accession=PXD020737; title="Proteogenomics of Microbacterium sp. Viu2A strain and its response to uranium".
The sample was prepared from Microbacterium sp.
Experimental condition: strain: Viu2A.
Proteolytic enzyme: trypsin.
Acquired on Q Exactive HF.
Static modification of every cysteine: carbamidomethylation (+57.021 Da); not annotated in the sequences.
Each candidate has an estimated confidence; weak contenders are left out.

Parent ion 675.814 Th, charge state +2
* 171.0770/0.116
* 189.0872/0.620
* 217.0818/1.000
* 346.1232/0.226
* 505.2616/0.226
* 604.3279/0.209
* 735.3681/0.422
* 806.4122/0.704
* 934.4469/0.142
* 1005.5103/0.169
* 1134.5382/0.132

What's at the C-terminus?
K (lysine).

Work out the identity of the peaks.
189.0872 a2, 217.0818 b2, 346.1232 b3, 505.2616 y5, 604.3279 y6, 735.3681 y7, 806.4122 y8, 1005.5103 y10, 1134.5382 y11

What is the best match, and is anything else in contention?
SEEAQAMVASEAK
Confidence: 99%

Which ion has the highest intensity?
Peak at m/z 217.0818, assigned b2: the first 2 residues (SE), charge 1+.

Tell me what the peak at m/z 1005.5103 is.
m/z 1005.5103 = y10; the last 10 residues (AQAMVASEAK), charge 1+.

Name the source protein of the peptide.
30S ribosomal protein S6 (rpsF, A0ACD4B662, Microbacterium maritypicum), residues 94 to 106.